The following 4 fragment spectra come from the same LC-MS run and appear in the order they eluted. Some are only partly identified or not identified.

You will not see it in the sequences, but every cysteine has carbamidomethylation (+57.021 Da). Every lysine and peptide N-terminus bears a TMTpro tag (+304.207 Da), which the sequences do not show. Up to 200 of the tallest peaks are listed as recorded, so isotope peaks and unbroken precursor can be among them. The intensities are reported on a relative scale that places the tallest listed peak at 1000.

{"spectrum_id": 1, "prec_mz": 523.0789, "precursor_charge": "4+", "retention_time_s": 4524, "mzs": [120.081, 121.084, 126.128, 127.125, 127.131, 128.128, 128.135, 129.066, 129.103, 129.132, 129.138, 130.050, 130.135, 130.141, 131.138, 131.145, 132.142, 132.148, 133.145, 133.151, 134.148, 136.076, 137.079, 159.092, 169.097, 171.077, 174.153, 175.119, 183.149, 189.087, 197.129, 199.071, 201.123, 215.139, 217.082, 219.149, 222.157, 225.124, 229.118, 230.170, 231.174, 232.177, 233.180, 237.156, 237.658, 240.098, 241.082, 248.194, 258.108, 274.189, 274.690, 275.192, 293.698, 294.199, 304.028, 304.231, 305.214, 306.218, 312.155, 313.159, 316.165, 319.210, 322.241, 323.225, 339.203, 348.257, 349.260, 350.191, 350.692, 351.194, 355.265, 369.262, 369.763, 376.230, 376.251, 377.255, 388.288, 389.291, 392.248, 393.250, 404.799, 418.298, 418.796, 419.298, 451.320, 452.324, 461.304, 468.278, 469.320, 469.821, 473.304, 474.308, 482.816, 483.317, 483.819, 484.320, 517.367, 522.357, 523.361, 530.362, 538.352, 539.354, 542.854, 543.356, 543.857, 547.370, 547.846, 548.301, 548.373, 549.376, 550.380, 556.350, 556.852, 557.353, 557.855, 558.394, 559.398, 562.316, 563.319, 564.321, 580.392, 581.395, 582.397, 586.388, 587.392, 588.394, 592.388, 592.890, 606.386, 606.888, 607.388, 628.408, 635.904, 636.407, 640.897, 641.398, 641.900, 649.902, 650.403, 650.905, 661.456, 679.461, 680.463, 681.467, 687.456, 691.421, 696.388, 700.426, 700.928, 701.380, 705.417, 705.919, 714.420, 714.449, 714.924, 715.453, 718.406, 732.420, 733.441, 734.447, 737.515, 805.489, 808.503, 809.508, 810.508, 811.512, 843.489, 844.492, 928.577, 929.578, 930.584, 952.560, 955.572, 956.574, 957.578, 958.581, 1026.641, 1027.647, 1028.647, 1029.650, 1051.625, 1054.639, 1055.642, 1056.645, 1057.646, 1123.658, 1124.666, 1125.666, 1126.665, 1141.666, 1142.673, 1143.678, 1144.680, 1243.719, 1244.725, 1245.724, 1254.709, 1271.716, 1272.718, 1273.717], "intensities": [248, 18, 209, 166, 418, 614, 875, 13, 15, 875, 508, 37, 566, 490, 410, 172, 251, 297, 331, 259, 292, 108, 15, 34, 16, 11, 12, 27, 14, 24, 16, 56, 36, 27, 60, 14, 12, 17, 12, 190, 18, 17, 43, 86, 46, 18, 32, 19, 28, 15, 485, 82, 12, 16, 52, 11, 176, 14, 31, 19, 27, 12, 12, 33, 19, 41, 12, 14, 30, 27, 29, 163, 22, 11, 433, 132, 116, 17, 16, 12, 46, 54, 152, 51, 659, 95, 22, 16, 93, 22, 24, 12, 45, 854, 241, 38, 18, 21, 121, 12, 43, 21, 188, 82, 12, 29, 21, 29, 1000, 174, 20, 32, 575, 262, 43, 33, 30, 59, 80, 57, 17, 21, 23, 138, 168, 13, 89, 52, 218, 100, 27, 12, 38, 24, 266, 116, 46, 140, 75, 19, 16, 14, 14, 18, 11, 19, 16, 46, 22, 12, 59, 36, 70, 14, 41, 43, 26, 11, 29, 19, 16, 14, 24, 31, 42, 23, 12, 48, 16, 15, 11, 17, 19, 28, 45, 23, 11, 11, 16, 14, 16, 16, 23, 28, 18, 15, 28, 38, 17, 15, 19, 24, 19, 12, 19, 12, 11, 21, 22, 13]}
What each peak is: 451.320: y1+, 548.373: y2+, 274.690: y2++, 661.456: y3+, 1123.658: y7+, 737.515: b1+, 369.262: b1++, 418.796: b2++, 483.317: b3++, 556.852: b4++, 606.386: b5++, 649.902: b6++, 714.420: b7++, 530.362: y2-H2O+, 547.846: b4-H2O++, 640.897: b6-H2O++, 705.417: b7-H2O++, 189.087: int(SE-CO), 199.071: int(SE-H2O), 201.123: int(VE-CO), 217.082: int(SE), 229.118: int(VE), 120.081: imm(F), 305.214: cleaved tag, 126.128: reporter, 127.125: reporter, 127.131: reporter, 128.128: reporter, 128.135: reporter, 129.132: reporter, 129.138: reporter, 130.135: reporter, 130.141: reporter, 131.138: reporter, 131.145: reporter, 132.142: reporter, 132.148: reporter, 133.145: reporter, 133.151: reporter, 134.148: reporter, 121.084: imm(F) iso1, 275.192: y2++ iso1, 306.218: cleaved tag iso1, 369.763: b1++ iso1, 419.298: b2++ iso1, 452.324: y1+ iso1, 483.819: b3++ iso1, 484.320: b3++ iso2, 549.376: y2+ iso1, 550.380: y2+ iso2, 557.353: b4++ iso1, 557.855: b4++ iso2, 606.888: b5++ iso1, 607.388: b5++ iso2, 641.398: b6-H2O++ iso1, 641.900: b6-H2O++ iso2, 650.403: b6++ iso1, 650.905: b6++ iso2, 705.919: b7-H2O++ iso1, 714.924: b7++ iso1, 1124.666: y7+ iso1, 1125.666: y7+ iso2, 1126.665: y7+ iso3
Possible peptides:
1. KVEFVSELPK picked at isotope +1: 0.99
Order taken from the database: none

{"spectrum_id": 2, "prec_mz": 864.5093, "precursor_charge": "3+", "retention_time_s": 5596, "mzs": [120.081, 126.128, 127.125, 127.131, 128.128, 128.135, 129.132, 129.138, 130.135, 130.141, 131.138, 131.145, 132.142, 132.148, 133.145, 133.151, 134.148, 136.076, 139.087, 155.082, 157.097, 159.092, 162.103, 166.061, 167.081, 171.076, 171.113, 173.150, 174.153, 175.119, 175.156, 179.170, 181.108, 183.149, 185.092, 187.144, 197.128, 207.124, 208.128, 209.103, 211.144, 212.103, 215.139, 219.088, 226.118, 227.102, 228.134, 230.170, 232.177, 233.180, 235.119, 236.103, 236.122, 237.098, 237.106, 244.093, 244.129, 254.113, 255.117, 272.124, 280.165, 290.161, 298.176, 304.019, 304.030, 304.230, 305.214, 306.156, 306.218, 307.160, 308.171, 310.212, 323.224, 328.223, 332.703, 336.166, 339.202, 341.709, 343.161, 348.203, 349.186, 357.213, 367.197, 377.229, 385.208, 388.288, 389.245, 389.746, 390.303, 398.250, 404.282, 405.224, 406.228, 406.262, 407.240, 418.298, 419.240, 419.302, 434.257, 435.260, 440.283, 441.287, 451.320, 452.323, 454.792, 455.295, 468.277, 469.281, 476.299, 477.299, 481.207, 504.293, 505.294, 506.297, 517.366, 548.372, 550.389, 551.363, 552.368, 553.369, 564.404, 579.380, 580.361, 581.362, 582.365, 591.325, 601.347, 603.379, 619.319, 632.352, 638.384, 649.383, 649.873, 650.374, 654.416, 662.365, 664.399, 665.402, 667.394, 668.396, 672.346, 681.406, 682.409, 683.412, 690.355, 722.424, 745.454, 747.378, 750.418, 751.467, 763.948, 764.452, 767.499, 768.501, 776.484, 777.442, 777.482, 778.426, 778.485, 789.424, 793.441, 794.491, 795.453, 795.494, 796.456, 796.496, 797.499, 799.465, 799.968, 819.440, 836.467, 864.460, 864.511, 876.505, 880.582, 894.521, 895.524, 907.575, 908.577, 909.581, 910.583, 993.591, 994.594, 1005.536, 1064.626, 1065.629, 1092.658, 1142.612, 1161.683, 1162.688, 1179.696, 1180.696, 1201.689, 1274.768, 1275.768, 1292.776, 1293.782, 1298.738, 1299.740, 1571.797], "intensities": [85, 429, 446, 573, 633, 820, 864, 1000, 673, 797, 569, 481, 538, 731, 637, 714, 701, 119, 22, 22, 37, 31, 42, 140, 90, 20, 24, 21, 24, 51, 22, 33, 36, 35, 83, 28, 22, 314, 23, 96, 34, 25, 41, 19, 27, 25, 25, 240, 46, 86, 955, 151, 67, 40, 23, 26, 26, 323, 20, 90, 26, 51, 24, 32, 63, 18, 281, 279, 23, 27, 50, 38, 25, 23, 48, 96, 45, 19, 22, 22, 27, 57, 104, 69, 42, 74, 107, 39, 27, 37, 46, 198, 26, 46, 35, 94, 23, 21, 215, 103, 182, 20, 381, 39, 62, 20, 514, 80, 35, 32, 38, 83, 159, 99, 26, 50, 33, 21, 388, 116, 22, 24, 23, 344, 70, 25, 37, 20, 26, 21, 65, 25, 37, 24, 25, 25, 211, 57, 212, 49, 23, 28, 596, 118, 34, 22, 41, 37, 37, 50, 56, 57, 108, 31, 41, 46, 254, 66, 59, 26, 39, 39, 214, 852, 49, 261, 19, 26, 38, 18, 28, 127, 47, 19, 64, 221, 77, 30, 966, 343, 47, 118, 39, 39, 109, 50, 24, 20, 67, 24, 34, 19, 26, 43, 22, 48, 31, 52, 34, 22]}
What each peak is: 451.320: y1+, 552.368: y2+, 667.394: y3+, 795.453: y4+, 894.521: y5+, 993.591: y6+, 1064.626: y7+, 1201.689: y8+, 601.347: y8++, 1298.738: y9+, 649.873: y9++, 793.441: y12++, 468.277: b1+, 581.362: b2+, 682.409: b3+, 795.494: b4+, 908.577: b5+, 1092.658: b7+, 1179.696: b8+, 1292.776: b9+, 763.948: b11++, 799.465: b12++, 649.383: y3-H2O+, 777.442: y4-H2O+, 778.426: y4-NH3+, 876.505: y5-H2O+, 664.399: b3-H2O+, 777.482: b4-H2O+, 1161.683: b8-H2O+, 1274.768: b9-H2O+, 440.283: a1+, 654.416: a3+, 767.499: a4+, 880.582: a5+, 157.097: int(PS-CO), 167.081: int(PS-H2O), 171.113: int(AV), 181.108: int(HA-CO), 183.149: int(LP-CO), 185.092: int(PS), 187.144: int(IT-CO), 197.128: int(IT-H2O), 207.124: int(PH-CO), 209.103: int(HA), 211.144: int(LP), 215.139: int(IT), 228.134: int(VQ), 235.119: int(PH), 244.093: int(QD), 254.113: int(PSS-H2O), 272.124: int(PSS), 280.165: int(LPS-H2O), 298.176: int(LPS), 306.156: int(PHA), 308.171: int(HAV), 310.212: int(ITL-H2O), 328.223: int(ITL), 343.161: int(VQD), 348.203: int(LPH), 385.208: int(LPSS), 405.224: int(PHAV), 407.240: int(HAVV), 419.240: int(LPHA), 504.293: int(PHAVV), 619.319: int(PSSLPH), 632.352: int(PHAVVQ), 136.076: imm(Y), 305.214: cleaved tag, 126.128: reporter, 127.125: reporter, 127.131: reporter, 128.128: reporter, 128.135: reporter, 129.132: reporter, 129.138: reporter, 130.135: reporter, 130.141: reporter, 131.138: reporter, 131.145: reporter, 132.142: reporter, 132.148: reporter, 133.145: reporter, 133.151: reporter, 134.148: reporter, 208.128: int(PH-CO) iso1, 236.122: int(PH) iso1, 255.117: int(PSS-H2O) iso1, 306.218: cleaved tag iso1, 307.160: int(PHA) iso1, 406.228: int(PHAV) iso1, 441.287: a1+ iso1, 452.323: y1+ iso1, 469.281: b1+ iso1, 505.294: int(PHAVV) iso1, 506.297: int(PHAVV) iso2, 553.369: y2+ iso1, 582.365: b2+ iso1, 650.374: y9++ iso1, 665.402: b3-H2O+ iso1, 668.396: y3+ iso1, 683.412: b3+ iso1, 764.452: b11++ iso1, 768.501: a4+ iso1, 778.485: b4-H2O+ iso1, 796.456: y4+ iso1, 796.496: b4+ iso1, 797.499: b4+ iso2, 799.968: b12++ iso1, 895.524: y5+ iso1, 909.581: b5+ iso1, 910.583: b5+ iso2, 994.594: y6+ iso1, 1065.629: y7+ iso1, 1162.688: b8-H2O+ iso1, 1180.696: b8+ iso1, 1275.768: b9-H2O+ iso1, 1293.782: b9+ iso1, 1299.740: y9+ iso1
Possible peptides:
1. YITLLPSSLPHAVVQDTK picked at isotope +1: 0.99
Order taken from the database: none

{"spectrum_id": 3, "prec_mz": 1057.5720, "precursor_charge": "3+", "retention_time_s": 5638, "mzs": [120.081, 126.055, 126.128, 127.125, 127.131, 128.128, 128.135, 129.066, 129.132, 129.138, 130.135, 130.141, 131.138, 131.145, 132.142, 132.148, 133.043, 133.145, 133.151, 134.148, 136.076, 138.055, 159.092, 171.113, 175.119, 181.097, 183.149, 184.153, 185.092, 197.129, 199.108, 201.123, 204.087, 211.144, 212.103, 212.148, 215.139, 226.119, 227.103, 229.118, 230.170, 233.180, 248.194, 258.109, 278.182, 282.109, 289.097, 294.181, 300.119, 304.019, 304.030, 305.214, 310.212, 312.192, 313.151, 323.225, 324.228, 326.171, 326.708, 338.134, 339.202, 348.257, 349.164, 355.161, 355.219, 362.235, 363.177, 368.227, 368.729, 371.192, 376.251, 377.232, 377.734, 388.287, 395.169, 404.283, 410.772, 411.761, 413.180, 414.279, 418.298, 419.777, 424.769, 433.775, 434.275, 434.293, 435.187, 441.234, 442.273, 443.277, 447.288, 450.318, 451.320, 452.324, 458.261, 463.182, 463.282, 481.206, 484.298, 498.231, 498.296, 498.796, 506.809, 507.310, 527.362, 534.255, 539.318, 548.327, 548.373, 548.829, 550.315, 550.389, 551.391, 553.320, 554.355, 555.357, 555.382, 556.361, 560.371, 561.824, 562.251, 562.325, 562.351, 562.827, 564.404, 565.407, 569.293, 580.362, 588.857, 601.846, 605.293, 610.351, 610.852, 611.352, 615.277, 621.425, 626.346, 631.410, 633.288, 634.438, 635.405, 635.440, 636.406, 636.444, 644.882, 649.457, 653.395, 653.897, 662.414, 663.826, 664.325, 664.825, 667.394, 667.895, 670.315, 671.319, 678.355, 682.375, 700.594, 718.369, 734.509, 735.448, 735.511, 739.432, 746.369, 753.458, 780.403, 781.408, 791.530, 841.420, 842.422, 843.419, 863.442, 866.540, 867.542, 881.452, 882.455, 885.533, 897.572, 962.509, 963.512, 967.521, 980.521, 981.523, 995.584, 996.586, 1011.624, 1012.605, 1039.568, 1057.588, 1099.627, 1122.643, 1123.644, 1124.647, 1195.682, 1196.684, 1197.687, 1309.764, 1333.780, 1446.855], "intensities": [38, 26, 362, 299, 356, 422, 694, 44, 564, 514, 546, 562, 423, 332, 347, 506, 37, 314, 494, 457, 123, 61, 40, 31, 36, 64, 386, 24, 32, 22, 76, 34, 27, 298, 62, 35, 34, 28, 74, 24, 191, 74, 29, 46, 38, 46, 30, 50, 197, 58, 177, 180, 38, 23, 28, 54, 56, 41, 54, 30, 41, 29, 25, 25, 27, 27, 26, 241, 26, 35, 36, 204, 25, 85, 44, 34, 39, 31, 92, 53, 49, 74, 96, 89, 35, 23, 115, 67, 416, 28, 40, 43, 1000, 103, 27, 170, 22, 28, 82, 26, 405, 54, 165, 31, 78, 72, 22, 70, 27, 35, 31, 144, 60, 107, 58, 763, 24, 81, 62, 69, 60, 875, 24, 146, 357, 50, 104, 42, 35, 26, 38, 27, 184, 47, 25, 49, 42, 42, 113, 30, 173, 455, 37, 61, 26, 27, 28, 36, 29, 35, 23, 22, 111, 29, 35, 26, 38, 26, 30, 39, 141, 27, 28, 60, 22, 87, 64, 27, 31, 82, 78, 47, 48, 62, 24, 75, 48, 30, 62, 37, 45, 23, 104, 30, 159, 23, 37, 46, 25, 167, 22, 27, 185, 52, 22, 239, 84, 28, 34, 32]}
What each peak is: 451.320: y1+, 550.389: y2+, 621.425: y3+, 734.509: y4+, 791.530: y5+, 362.235: b1+, 463.282: b2+, 550.315: b3+, 780.403: b5+, 881.452: b6+, 980.521: b7+, 434.293: y1-NH3+, 863.442: b6-H2O+, 962.509: b7-H2O+, 305.214: cleaved tag, 126.128: reporter, 127.125: reporter, 127.131: reporter, 128.128: reporter, 128.135: reporter, 129.132: reporter, 129.138: reporter, 130.135: reporter, 130.141: reporter, 131.138: reporter, 131.145: reporter, 132.142: reporter, 132.148: reporter, 133.145: reporter, 133.151: reporter, 134.148: reporter, 452.324: y1+ iso1, 551.391: y2+ iso1, 735.511: y4+ iso1, 781.408: b5+ iso1, 882.455: b6+ iso1, 963.512: b7-H2O+ iso1, 981.523: b7+ iso1
Possible peptides:
1. GTSTETVPNTNASGGSVVADLN(deam)GLAVK picked at isotope +2: 0.45
2. GTSTETVPNTN(deam)ASGGSVVADLNGLAVK picked at isotope +2: 0.20
3. GTSTETVPN(deam)TNASGGSVVADLNGLAVK picked at isotope +2: 0.10

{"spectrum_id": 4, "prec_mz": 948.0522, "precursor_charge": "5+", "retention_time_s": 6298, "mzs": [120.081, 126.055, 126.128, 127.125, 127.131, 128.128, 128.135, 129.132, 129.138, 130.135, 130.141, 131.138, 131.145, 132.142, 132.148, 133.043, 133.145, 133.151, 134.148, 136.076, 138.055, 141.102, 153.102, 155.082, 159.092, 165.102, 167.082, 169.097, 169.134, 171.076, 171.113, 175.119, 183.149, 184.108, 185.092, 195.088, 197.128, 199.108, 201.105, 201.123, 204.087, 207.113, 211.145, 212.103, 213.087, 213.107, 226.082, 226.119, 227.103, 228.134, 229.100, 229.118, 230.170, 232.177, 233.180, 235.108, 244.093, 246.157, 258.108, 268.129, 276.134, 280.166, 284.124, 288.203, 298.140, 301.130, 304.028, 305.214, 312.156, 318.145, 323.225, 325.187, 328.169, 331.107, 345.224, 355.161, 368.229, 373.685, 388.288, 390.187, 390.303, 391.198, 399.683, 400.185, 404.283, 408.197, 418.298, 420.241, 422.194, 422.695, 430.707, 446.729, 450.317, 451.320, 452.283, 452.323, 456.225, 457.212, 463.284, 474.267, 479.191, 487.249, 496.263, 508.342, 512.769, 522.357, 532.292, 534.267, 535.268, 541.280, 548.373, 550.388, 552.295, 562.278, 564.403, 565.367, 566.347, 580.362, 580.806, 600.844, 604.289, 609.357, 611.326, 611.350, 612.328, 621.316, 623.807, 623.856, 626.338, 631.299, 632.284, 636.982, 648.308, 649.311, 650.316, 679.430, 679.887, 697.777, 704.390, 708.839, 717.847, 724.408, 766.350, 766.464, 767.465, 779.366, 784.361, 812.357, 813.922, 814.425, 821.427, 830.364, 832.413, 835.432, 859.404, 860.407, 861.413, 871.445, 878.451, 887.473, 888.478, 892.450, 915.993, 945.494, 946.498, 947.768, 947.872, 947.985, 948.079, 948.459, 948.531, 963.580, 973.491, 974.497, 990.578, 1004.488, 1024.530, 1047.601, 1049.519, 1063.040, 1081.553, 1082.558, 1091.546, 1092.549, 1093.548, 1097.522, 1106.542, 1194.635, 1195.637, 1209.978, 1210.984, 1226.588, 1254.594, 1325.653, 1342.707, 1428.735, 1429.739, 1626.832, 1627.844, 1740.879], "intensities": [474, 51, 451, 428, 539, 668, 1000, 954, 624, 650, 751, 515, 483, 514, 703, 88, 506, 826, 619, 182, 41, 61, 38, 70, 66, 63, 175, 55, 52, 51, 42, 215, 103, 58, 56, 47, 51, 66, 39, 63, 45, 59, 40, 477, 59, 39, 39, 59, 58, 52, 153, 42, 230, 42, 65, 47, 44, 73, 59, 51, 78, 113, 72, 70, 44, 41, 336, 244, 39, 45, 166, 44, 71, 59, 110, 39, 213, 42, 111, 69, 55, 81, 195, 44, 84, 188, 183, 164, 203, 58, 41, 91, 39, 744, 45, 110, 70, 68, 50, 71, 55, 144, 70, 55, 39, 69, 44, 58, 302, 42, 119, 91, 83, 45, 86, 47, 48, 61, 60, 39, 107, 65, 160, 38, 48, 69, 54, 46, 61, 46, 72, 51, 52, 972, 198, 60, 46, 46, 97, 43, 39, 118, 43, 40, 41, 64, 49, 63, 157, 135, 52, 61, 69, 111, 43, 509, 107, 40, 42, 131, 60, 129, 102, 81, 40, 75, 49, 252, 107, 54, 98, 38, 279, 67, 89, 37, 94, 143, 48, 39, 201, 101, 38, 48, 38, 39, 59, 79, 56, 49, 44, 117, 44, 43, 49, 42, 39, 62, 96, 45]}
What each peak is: 175.119: y1+, 246.157: y2+, 345.224: y3+, 474.267: y4+, 611.326: y5+, 724.408: y6+, 887.473: y7+, 1024.530: y8+, 512.769: y8++, 1081.553: y9+, 541.280: y9++, 1194.635: y10+, 1428.735: y12+, 1626.832: y14+, 813.922: y14++, 1740.879: y15+, 420.241: b1+, 535.268: b2+, 649.311: b3+, 860.407: b5+, 973.491: b6+, 631.299: b3-H2O+, 632.284: b3-NH3+, 1004.488: b15-NH3++, 621.316: a3+, 832.413: a5+, 945.494: a6+, 298.140: int(PEA), 325.187: int(PNL), 400.185: int(NPTS), 626.338: int(PPFQR), 120.081: imm(F), 133.043: imm(C(cam)), 136.076: imm(Y), 305.214: cleaved tag, 126.128: reporter, 127.125: reporter, 127.131: reporter, 128.128: reporter, 128.135: reporter, 129.132: reporter, 129.138: reporter, 130.135: reporter, 130.141: reporter, 131.138: reporter, 131.145: reporter, 132.142: reporter, 132.148: reporter, 133.145: reporter, 133.151: reporter, 134.148: reporter, 612.328: y5+ iso1, 650.316: b3+ iso1, 814.425: y14++ iso1, 861.413: b5+ iso1, 888.478: y7+ iso1, 946.498: a6+ iso1, 974.497: b6+ iso1, 1082.558: y9+ iso1, 1195.637: y10+ iso1, 1429.739: y12+ iso1, 1627.844: y14+ iso1
Possible peptides:
1. DDNPNLPPFQRPEAEAM(ox)CTSFQENPTSFLGHYLHEVAR picked at isotope +1: 0.85
Order taken from the database: P4-N5, P7-E23, P25-T26, S27-F28

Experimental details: Sampled organism(s): Rattus norvegicus. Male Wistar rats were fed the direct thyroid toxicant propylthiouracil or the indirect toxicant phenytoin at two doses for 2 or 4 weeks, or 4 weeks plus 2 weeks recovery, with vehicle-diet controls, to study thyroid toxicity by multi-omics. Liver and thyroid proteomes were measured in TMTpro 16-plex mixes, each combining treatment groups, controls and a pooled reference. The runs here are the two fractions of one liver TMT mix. Conditions of this sample: strain: Wistar (RjHan:WI), male; material: liver; fraction: 2. Proteins were digested with trypsin. Mass spectrometer: Q Exactive HF. Fragmentation method: HCD.